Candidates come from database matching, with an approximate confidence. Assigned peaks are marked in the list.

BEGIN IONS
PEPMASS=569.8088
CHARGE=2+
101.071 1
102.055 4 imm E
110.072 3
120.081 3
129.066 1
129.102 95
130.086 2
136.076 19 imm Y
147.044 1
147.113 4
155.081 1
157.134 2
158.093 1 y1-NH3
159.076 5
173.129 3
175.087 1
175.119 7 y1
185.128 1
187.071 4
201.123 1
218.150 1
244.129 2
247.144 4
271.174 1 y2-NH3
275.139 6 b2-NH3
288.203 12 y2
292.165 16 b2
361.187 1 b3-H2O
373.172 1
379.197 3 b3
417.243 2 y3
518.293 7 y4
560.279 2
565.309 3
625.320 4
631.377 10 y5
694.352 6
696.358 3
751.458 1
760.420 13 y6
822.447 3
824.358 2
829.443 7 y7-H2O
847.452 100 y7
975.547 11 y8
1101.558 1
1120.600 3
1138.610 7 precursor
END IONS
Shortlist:
#1 YKSEITELR: firm
Elemental formula: C50H83N13O17; Error: +0.1 ppm; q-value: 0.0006; Source protein: Keratin, type I cytoskeletal 10 (KRT10, P13645); Location: 361-369; Measured neutral mass: 1137.603 Da; Order taken from the database: none

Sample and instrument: Species: Nicotiana benthamiana. Experimental condition: material: leaf; extract: streptavidin-enriched biotinylated proteins; treatment: biotin labelling; method: Q Exactive HF, top7; pooled peak list. The proteins underwent trypsin digestion. Peaks come from MaxQuant's processed lists, in which most multiply charged fragments are given as 1+.